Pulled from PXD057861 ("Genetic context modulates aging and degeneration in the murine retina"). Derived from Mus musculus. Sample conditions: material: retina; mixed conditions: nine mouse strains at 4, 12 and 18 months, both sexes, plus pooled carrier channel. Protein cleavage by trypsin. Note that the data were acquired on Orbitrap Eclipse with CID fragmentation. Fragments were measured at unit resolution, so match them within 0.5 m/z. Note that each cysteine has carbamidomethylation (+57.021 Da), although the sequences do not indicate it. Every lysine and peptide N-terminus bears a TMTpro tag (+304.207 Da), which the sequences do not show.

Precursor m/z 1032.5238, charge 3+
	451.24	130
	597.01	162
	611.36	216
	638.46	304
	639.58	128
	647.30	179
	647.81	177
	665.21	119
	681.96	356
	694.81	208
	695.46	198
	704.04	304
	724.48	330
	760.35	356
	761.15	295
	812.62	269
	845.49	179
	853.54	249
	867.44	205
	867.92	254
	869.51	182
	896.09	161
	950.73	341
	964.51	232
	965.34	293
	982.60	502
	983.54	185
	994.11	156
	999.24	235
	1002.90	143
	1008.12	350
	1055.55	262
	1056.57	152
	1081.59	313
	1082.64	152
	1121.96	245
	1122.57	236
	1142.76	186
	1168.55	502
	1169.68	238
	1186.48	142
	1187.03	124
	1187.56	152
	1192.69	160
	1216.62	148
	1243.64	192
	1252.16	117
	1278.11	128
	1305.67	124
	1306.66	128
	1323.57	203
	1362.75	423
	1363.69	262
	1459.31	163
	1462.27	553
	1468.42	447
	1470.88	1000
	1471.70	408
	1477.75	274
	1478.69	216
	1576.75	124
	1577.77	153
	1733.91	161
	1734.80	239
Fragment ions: y1+ (451.24); b7++ (597.01); y2+ (611.36); b8++ or b3-H2O+ (647.30); y9++ (681.96); b9++ (704.04); y3+ (724.48); b10++ (760.35); y12++ (845.49); y4+ (853.54); b12++ (867.92); b5+ (869.51); b13++ (896.09); b14++ or y5-H2O+ (964.51); y5+ (982.60); y5+ 13C (983.54); b15-H2O++ (999.24); b15++ (1008.12); b6+ (1055.55); b6+ 13C (1056.57); y6+ (1081.59); y6+ 13C (1082.64); b17++ (1121.96); y17++ (1142.76); y7+ (1168.55); y7+ 13C (1169.68); b18++ (1186.48); b7+ (1192.69); y18++ (1216.62); y8+ (1305.67); b20++ (1323.57); y9+ (1362.75); y9+ 13C (1363.69); y10+ (1477.75); y10+ 13C (1478.69); y11+ (1576.75); b12+ (1733.91)
Best match: CEAFGWHTIIVDGHSVEELCK
ID confidence: almost certain
Mods: only the fixed ones | Molecular formula: C125[13C]14H213N31[15N]4O40S2 | Matched intensity: 56% | Bond coverage: 17 of 20 | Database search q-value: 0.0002 | Source protein: Transketolase (Tkt, P40142) | Protein positions: 206-226 | Organism: Mus musculus | Order taken from the database: C1-A3, T8-I9